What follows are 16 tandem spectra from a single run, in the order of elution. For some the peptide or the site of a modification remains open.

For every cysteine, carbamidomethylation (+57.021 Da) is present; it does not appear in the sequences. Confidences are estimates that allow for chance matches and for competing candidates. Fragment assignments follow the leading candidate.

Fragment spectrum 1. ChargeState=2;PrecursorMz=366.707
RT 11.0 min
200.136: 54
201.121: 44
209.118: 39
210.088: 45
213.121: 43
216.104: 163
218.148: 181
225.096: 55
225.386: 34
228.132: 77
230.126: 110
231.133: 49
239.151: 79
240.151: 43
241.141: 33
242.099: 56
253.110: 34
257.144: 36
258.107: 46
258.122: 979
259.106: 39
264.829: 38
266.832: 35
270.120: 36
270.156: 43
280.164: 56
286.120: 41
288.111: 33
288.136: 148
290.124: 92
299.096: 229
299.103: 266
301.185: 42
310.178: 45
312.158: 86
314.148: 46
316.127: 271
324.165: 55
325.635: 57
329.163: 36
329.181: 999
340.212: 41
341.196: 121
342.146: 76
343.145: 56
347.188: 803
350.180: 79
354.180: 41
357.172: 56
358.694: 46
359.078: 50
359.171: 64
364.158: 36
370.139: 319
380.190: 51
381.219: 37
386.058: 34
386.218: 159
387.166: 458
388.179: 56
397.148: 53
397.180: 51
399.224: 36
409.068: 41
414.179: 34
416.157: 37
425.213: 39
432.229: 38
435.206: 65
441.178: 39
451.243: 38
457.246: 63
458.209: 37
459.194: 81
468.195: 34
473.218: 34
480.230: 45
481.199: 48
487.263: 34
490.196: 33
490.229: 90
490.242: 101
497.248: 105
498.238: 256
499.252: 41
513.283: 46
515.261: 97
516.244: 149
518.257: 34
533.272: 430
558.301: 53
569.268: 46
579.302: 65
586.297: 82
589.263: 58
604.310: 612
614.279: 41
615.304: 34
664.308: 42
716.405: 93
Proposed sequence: not identified

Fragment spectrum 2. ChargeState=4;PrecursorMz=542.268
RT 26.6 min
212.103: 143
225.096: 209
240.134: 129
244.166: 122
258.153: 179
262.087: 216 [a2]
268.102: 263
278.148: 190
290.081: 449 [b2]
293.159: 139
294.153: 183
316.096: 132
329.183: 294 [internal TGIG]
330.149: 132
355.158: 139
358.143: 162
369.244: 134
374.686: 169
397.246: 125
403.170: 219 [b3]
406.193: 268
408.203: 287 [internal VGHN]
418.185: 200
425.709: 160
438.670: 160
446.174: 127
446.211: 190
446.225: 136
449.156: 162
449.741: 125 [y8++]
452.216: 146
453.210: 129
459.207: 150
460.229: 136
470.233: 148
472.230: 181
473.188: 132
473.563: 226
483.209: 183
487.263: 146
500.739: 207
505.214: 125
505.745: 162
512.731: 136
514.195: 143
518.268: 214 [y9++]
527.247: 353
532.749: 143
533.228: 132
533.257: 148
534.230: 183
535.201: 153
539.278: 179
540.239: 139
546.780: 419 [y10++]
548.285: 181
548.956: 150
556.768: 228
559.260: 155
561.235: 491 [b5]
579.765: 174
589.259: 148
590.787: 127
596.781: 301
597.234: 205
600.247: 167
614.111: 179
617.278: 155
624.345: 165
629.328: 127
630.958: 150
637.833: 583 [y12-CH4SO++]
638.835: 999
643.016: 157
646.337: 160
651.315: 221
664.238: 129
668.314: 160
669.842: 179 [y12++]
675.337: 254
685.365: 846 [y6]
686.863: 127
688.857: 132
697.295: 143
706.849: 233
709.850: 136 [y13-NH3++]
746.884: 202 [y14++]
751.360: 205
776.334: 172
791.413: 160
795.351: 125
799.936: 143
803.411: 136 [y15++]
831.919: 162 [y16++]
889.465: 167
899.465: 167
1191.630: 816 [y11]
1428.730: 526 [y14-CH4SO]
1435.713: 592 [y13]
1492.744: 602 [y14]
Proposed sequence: CELTGIGPM(ox)VGHNVSHSNIK
Est. probability: 0.99
Could also be: none in contention

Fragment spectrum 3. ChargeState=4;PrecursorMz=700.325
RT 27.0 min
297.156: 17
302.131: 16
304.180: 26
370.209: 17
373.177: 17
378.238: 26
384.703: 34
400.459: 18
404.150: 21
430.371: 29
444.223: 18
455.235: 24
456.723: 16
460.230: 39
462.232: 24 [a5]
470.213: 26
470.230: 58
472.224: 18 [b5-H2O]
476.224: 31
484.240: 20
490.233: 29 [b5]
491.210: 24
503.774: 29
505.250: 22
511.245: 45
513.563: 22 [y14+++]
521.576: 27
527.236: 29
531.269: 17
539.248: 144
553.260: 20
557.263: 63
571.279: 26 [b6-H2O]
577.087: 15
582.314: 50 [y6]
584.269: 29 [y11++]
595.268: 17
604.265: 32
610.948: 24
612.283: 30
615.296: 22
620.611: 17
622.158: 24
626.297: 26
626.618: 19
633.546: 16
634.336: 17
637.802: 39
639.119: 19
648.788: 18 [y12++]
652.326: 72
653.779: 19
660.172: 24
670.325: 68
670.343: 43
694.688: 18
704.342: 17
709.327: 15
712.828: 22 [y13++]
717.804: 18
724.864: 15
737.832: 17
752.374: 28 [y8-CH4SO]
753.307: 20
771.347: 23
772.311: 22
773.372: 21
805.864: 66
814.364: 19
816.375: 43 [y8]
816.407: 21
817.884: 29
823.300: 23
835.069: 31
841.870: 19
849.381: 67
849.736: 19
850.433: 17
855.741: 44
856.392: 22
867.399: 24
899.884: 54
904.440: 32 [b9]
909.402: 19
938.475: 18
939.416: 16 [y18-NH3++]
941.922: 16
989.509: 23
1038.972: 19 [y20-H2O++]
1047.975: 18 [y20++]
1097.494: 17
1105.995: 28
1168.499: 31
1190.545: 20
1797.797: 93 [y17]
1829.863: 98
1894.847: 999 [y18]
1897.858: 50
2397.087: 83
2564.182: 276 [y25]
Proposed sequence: AYPASVDSIPTSANQEDHVSM(ox)AAHGAR
Est. probability: 0.90
Could also be: none in contention

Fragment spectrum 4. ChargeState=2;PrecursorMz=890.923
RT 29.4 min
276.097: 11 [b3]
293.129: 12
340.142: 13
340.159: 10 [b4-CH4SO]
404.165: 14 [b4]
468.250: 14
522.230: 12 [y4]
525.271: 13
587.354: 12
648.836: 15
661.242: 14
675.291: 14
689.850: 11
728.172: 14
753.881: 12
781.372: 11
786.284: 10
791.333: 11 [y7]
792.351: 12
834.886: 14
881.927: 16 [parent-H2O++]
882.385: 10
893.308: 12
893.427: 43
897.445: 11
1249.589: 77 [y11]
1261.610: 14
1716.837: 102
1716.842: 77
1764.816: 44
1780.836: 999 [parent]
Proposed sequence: M(ox)GAQKPLTFGPDEMSR
Est. probability: 0.90
Could also be: none in contention

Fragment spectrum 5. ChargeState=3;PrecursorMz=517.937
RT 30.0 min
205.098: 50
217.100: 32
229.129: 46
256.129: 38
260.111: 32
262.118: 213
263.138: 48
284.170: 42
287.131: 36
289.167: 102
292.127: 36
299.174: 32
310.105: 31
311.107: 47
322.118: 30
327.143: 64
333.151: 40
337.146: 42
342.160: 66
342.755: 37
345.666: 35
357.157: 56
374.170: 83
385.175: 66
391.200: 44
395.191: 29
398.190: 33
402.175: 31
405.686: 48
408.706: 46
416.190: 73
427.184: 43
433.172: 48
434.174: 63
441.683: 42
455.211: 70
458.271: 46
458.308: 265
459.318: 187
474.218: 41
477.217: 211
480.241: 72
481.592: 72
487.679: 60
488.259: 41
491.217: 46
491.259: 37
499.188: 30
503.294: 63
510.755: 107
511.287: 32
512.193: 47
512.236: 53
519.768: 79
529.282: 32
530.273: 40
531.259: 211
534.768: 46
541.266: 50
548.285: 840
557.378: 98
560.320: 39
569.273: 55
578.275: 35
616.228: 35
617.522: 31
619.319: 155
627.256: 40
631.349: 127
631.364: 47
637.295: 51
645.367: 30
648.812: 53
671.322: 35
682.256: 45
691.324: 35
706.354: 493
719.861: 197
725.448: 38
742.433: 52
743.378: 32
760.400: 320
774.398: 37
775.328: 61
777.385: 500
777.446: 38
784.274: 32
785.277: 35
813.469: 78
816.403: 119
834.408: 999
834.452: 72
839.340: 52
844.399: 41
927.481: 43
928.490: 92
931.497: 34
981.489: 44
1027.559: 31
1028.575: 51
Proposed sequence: none found

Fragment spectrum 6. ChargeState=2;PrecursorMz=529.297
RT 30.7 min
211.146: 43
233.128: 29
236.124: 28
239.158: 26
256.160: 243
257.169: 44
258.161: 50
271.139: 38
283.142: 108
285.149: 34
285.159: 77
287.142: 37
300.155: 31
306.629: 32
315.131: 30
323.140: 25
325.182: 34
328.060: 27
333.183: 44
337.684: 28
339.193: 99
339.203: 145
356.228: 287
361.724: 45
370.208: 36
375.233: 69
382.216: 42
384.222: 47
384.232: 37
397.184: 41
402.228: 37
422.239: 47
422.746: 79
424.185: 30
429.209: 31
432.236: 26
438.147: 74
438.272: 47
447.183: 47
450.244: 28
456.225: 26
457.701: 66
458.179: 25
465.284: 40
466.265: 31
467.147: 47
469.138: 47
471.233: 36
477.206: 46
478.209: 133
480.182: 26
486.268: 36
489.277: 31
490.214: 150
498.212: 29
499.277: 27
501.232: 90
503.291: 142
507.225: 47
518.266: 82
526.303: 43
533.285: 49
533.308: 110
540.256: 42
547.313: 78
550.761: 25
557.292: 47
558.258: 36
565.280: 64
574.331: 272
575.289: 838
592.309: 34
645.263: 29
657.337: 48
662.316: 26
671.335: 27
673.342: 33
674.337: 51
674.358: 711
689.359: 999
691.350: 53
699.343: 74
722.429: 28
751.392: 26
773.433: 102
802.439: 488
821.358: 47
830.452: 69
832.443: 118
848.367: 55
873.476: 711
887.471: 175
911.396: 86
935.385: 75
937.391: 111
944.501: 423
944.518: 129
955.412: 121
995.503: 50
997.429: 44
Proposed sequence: not identified

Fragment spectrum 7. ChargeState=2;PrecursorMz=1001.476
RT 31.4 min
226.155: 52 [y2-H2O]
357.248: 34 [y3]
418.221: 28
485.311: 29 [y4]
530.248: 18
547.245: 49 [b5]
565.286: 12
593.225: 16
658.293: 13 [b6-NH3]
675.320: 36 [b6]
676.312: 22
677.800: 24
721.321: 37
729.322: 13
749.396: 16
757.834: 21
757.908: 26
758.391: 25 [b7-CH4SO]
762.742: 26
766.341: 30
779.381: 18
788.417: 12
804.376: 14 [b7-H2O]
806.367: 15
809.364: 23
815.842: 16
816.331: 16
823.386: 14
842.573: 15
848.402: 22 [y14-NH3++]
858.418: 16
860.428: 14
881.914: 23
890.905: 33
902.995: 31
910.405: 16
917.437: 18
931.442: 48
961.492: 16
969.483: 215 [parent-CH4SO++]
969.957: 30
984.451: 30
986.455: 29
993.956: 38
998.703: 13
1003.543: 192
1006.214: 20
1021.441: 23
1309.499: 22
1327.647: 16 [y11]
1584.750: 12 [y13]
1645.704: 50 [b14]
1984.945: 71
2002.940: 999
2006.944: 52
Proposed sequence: AAM(ox)KEQFGYTNEMQIPK
Est. probability: 0.90
Could also be: none in contention

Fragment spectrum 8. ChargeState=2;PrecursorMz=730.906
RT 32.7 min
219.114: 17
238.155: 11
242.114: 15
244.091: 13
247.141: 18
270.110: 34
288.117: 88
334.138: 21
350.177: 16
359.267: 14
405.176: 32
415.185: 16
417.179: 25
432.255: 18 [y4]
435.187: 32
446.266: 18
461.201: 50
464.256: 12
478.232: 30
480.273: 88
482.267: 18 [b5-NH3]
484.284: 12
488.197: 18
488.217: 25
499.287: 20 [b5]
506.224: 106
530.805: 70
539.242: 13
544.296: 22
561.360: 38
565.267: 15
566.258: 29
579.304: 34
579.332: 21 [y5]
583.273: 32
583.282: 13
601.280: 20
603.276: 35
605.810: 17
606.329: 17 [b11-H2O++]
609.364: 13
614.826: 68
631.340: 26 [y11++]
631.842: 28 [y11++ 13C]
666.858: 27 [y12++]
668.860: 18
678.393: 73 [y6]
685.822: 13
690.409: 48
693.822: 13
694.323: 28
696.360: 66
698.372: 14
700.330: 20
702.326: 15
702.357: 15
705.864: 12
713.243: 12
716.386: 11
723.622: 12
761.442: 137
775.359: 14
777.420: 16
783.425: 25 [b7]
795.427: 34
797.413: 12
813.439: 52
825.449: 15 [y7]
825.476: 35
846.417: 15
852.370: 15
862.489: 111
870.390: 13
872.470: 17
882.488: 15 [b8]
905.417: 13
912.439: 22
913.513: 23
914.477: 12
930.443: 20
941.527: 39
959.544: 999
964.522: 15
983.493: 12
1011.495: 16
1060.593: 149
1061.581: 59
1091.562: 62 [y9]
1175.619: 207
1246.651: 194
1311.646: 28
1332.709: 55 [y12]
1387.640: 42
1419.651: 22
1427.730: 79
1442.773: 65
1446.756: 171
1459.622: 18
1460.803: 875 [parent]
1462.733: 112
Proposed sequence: KAGIEHFVFVTGR
Est. probability: 0.90
Could also be: none in contention

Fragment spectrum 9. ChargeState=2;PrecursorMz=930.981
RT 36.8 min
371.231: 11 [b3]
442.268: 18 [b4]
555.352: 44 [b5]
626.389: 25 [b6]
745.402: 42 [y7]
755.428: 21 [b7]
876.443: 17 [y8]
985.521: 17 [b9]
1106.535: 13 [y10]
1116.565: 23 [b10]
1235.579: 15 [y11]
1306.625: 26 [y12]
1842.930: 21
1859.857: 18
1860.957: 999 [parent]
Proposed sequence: KEIAIAETEMPGLMATR
Est. probability: 0.90
Could also be: none in contention

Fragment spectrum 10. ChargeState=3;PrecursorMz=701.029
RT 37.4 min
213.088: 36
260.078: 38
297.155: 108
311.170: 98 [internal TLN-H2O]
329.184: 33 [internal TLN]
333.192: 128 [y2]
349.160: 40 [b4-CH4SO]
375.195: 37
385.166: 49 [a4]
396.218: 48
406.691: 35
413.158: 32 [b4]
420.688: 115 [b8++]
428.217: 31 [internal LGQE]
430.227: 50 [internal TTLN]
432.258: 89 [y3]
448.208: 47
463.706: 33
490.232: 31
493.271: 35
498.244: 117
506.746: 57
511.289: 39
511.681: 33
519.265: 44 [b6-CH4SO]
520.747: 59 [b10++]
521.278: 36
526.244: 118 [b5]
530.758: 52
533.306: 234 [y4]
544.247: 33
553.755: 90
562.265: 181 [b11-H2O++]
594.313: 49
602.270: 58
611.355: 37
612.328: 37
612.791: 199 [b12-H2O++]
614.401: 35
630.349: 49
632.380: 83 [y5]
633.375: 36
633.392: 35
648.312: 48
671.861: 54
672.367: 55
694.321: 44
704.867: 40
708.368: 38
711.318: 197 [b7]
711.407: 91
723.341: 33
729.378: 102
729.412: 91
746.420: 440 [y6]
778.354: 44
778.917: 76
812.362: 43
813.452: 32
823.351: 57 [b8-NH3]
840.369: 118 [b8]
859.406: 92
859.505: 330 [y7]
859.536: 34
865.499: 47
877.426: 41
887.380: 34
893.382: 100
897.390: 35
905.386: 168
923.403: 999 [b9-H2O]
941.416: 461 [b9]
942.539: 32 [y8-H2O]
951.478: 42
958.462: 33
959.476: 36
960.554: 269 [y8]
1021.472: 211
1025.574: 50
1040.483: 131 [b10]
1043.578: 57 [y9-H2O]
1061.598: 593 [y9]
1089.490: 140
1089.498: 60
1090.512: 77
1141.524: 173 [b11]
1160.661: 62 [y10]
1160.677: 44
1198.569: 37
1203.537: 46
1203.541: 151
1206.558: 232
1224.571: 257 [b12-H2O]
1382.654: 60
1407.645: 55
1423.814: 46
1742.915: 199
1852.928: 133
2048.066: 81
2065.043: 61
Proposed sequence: M(ox)AGHLGQETVTTLNVTVWK
Est. probability: 0.99
Could also be: none in contention

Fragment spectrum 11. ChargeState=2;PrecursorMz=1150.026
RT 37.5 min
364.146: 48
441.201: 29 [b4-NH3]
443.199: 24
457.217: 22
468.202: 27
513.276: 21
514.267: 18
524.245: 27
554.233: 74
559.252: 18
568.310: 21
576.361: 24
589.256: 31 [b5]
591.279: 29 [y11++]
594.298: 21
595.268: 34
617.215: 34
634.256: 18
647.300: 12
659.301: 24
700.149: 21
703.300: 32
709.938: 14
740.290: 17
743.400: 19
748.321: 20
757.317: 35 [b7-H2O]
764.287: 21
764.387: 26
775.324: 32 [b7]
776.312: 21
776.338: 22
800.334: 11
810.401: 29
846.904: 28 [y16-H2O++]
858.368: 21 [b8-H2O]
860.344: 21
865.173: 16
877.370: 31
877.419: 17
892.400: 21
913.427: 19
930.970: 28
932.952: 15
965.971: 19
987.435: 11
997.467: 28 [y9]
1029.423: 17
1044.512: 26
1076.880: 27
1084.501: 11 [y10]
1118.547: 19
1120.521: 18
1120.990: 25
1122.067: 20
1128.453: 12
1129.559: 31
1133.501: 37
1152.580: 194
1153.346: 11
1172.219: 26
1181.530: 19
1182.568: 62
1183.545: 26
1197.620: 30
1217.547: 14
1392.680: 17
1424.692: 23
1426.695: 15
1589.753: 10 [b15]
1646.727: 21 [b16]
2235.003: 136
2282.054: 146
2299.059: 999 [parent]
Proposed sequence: QLESMGETELPSSTVGEM(ox)VMK
Est. probability: 0.50
Could also be: QLESMGETELPSSTVGEMVM(ox)K (0.40)

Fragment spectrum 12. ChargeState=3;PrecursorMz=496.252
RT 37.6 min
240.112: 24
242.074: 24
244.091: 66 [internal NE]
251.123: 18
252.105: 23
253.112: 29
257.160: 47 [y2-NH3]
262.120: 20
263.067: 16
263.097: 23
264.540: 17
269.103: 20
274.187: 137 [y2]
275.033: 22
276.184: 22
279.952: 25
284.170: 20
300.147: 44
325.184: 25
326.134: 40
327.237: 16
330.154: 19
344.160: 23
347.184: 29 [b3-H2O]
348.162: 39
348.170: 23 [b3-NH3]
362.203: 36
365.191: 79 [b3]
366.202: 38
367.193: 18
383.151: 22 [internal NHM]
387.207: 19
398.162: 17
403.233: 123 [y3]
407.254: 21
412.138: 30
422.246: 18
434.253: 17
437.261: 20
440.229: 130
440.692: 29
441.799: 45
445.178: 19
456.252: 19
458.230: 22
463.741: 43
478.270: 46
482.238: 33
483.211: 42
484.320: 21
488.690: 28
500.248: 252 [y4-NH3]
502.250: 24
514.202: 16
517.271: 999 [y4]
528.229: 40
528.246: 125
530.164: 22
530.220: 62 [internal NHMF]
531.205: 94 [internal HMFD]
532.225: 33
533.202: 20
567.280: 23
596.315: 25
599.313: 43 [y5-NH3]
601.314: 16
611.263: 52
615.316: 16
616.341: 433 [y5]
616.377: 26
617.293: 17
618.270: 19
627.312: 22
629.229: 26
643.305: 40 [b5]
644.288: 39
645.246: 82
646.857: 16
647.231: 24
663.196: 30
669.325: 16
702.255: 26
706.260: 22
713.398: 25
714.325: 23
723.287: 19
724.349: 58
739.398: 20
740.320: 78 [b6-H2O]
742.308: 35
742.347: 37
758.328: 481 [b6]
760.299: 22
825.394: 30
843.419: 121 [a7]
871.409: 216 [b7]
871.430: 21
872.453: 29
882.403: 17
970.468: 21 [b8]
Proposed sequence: INHMFDLVNEVR
Est. probability: 0.99
Could also be: none in contention

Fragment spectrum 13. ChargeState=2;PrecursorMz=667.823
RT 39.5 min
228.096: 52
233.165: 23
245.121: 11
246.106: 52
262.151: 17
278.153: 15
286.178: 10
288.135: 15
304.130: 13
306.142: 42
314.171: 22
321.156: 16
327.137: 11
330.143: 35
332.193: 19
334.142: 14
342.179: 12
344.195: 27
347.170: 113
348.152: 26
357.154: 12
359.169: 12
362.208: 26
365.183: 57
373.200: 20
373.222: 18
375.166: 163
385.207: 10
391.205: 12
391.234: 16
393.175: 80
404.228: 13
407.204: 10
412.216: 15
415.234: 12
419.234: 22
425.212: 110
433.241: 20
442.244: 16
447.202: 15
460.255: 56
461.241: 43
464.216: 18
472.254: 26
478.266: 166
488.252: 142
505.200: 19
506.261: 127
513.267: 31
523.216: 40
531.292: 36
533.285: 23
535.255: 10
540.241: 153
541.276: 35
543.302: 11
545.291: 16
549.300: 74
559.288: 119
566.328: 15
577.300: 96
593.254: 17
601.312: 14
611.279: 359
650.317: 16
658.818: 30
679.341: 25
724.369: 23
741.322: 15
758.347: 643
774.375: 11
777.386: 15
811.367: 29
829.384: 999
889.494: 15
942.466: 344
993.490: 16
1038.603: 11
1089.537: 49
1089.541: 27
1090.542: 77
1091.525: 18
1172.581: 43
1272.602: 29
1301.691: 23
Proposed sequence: no reliable match

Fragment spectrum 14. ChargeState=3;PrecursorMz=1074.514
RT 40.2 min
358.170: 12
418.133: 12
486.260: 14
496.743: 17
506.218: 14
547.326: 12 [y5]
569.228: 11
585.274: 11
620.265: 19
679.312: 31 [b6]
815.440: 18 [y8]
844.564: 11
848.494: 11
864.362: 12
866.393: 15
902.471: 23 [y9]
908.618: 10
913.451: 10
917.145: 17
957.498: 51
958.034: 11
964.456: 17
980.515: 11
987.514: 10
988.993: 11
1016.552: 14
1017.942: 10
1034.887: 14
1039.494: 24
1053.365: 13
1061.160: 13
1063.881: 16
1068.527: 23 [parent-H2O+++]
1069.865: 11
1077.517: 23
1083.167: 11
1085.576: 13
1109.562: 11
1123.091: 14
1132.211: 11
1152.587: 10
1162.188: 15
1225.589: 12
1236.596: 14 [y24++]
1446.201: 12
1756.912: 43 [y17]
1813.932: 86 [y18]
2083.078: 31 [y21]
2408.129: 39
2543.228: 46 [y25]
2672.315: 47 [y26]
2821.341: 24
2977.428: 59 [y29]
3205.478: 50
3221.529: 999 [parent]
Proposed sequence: MISAFEANCDGLVGPTHSYVGLSPGNLASTR
Est. probability: 0.90
Could also be: none in contention

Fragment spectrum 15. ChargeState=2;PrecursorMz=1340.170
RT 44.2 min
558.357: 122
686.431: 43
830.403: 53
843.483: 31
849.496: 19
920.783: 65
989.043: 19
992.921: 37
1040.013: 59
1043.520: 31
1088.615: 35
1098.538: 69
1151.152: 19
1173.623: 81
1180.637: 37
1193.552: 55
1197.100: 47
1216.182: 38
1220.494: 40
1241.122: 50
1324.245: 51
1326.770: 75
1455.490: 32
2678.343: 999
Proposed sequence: none found

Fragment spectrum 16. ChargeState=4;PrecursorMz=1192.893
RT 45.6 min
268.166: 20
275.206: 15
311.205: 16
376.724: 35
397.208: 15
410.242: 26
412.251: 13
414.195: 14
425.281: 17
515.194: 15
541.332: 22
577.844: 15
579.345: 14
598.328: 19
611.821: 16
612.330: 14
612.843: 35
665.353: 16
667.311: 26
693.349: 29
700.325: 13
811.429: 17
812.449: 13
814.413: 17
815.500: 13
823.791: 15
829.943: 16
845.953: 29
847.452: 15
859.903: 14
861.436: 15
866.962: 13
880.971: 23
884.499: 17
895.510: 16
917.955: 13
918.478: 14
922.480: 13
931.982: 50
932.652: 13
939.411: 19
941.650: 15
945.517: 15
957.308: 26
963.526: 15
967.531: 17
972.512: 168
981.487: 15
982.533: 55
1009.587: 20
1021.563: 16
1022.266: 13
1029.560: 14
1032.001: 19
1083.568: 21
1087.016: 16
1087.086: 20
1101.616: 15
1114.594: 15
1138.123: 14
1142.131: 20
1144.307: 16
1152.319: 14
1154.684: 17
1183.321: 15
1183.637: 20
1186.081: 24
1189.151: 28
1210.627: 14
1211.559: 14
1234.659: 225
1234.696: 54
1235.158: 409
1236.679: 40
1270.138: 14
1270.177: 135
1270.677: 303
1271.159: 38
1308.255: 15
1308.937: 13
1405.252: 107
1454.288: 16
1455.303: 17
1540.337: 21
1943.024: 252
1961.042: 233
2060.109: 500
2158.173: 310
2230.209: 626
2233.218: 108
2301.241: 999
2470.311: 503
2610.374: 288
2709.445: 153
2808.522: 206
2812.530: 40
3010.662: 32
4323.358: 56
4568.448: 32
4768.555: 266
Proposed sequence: unknown

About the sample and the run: The biological source of the sample is Caulobacter vibrioides NA1000. Sample details: strain: NA1000; material: whole cells. Protein digestion was performed with trypsin. The instrument in this experiment was timsTOF Pro.